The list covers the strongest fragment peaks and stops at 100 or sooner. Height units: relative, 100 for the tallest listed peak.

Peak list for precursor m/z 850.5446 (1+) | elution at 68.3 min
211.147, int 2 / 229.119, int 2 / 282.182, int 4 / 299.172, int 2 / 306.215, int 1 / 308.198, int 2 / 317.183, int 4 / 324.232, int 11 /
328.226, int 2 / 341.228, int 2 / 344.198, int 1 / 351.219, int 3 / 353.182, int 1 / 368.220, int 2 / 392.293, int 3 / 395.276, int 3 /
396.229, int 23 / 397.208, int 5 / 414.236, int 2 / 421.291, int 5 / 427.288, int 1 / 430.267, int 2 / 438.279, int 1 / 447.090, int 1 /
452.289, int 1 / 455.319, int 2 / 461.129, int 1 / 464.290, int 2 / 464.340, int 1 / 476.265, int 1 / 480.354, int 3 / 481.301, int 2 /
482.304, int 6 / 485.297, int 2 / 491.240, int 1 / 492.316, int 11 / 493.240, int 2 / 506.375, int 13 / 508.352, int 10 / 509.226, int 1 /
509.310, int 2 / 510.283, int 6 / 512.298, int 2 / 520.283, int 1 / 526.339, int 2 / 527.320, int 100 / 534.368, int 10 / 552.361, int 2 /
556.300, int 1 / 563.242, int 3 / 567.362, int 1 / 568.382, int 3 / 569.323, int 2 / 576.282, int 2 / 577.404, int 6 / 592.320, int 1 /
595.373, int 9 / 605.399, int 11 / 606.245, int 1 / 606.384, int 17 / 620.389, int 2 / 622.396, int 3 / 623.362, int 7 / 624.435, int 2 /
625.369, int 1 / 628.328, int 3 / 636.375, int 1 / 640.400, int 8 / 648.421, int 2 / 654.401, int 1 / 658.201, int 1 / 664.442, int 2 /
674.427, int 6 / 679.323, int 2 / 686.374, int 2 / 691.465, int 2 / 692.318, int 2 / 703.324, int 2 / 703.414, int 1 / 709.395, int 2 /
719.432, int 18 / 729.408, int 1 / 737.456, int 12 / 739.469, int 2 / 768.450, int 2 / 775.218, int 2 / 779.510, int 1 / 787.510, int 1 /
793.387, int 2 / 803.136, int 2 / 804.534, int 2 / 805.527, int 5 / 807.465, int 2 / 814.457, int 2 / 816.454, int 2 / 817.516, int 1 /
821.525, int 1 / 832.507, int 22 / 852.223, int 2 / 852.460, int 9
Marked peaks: 317.183 = y3 +ANI, 430.267 = y4 +L, 527.320 = y5 +P, 640.400 = y6 +L, 737.456 = y7 +P, 211.147 = b2 +LP, 324.232 = b3 +L, 421.291 = b4 +P, 534.368 = b5 +L, 605.399 = b6 +A, 719.432 = b7 +N, 299.172 = y3-H2O, 510.283 = y5-NH3, 623.362 = y6-NH3, 506.375 = a5, 577.404 = a6, 832.507 = parent-H2O, 282.182 = internal-PLA, 308.198 = internal-PLP, 396.229 = internal-PLAN, 492.316 = internal-PLPLA
What it could be:
1. LPLPLANI | very strong, 99%
Molecular formula: C41H71N9O10 | Bonds covered: 7 of 7 | Protein match: Zinc finger protein 579 (ZNF579, Q8NAF0) | Organism: Homo sapiens | Precursor neutral mass: 849.537 Da | Residues the ladder does not order: none

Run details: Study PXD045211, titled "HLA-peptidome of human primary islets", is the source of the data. Taxonomy: Homo sapiens. Experimental condition: material: pancreatic islets; clinical group: non-diabetic donor; treatment: none (untreated); extract: HLA class I-bound peptides (W6/32 immunoprecipitation). The peptides were analyzed without enzymatic digestion. Which instrument? timsTOF SCP.